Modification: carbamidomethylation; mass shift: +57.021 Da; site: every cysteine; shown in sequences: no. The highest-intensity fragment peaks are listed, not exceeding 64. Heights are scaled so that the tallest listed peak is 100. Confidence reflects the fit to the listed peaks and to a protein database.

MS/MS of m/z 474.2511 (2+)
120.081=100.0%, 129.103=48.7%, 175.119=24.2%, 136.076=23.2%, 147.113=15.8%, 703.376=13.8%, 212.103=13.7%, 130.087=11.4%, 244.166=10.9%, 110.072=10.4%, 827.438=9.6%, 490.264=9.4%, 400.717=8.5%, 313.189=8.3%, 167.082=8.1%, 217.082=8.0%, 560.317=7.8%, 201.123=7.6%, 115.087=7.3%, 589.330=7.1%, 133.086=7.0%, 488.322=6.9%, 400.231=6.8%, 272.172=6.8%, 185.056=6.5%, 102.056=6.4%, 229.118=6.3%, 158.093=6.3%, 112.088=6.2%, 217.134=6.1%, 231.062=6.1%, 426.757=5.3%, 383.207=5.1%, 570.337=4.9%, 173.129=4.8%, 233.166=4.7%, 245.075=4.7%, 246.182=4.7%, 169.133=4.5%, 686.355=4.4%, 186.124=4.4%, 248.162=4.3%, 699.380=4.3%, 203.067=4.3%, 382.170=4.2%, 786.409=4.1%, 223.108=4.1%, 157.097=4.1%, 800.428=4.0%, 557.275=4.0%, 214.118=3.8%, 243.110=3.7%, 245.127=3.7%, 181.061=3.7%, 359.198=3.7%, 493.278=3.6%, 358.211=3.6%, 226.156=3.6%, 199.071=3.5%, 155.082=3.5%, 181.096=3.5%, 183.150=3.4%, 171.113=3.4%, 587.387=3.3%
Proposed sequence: FPNVNQTK (99%)
Modified residues: none
Calculated monoisotopic mass: 946.4872 Da
Cleavages seen: 6 of 7
From protein: Cytochrome c oxidase subunit 12, mitochondrial (cox-13, Q1K8U2)
Location: 21-28
Organism: Neurospora crassa
Measured neutral mass: 946.488 Da
Peak identities:
120.08,imm. F
129.10,y1-H2O
130.09,y1-NH3
147.11,y1
217.13,a2
245.13,b2
248.16,y2
358.21,y3-H2O
359.20,y3-NH3
400.72,y7(2+)
490.26,y4
589.33,y5
686.36,y6-NH3
703.38,y6
800.43,y7

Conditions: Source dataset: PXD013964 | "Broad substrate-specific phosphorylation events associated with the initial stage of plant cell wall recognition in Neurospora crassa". Species sampled: Neurospora crassa. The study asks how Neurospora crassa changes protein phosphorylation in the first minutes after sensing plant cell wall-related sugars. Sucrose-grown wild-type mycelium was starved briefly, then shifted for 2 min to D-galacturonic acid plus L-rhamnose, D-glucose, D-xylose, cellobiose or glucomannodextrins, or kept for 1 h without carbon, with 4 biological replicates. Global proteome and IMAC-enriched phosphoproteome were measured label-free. The protease used was trypsin. Which instrument? Q Exactive.